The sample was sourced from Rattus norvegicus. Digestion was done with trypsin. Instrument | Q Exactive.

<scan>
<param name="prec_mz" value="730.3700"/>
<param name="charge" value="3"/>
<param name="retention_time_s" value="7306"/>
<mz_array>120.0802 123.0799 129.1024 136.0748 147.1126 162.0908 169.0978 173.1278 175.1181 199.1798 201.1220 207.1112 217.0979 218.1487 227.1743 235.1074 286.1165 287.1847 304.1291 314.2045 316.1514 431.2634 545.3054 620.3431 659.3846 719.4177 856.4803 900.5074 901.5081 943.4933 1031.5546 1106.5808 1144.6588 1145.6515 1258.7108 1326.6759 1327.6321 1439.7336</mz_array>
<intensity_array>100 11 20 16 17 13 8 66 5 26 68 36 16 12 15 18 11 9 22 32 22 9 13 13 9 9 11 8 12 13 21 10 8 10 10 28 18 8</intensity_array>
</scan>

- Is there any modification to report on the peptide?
  Affirmative: carbamidomethylation on C16.

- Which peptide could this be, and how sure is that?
  1) FSSLSDLIGYYSHVSC[Carbamidomethyl]LLK (confident)

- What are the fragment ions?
  imm F 120.0802
y1-H2O 129.1024
imm Y 136.0748
y1 147.1126
LI-CO internal 199.1798
a2 207.1112
b2-H2O 217.0979
LI internal 227.1743
b2 235.1074
b3-H2O 304.1291
LSD internal 316.1514
y5 620.3431
y6 719.4177
y7 856.4803
y8 943.4933
y9 1106.5808
y11 1326.6759
y12 1439.7336
Likely also present: TVLIMELINNVAK (2+, m/z 729.42): b2 201.1220, y2 218.1487, b3 314.2045, y4 431.2634, y5 545.3054, y9 1031.5546